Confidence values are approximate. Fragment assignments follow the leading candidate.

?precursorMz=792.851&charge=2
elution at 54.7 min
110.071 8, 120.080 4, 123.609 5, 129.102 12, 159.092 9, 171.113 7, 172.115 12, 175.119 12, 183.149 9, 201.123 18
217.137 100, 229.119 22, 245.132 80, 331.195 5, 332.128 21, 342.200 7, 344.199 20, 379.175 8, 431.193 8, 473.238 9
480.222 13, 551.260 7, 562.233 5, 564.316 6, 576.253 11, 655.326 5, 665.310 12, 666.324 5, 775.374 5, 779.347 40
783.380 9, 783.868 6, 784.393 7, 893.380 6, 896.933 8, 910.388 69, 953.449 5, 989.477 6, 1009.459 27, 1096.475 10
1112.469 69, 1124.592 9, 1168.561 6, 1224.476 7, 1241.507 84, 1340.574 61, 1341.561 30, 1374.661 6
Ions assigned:
175.119: y1
201.123: internal VE-CO
217.137: a2
229.119: internal VE
245.132: b2
332.128: internal VEC
342.200: internal IVE
344.199: b3
379.175: y3
431.193: internal VECV
473.238: b4
480.222: y4
551.260: y5
576.253: b5
665.310: y6
779.347: y7
910.388: y8
1009.459: y9
1112.469: y10
1224.476: y11-NH3
1241.507: y11
1340.574: y12
Plausible peptides:
1. MIVECVMNNATCTR, secure, 99%
PTMs: none | Chemical formula: C62H109N19O21S4 | Monoisotopic mass: 1583.6928 Da | Backbone bonds with an ion: 11 of 13 | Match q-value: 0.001 | From protein: Fatty acid-binding protein 5 (Fabp5, Q05816) | Observed mass: 1583.687 Da

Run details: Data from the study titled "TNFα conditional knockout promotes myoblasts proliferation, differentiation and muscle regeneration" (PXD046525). Source species: Mus musculus. Nuclear/cytoplasmic protein kit extraction, sonication, acetone precipitation, trypsin digestion, DTT/IAA; nanoLC (EASY-nLC 1200, 25 cm C18, 90 min gradient) on Orbitrap Exploris 480 with FAIMS (-45/-65 V), DDA top-25 HCD. Experimental condition: material: primary myoblasts; genotype: floxed control (Tnf flox); time: 2 days differentiation; extract: cytoplasmic protein fraction. Peptides were generated by digestion with trypsin. Fragment spectra were generated by HCD and measured on Orbitrap Exploris 480.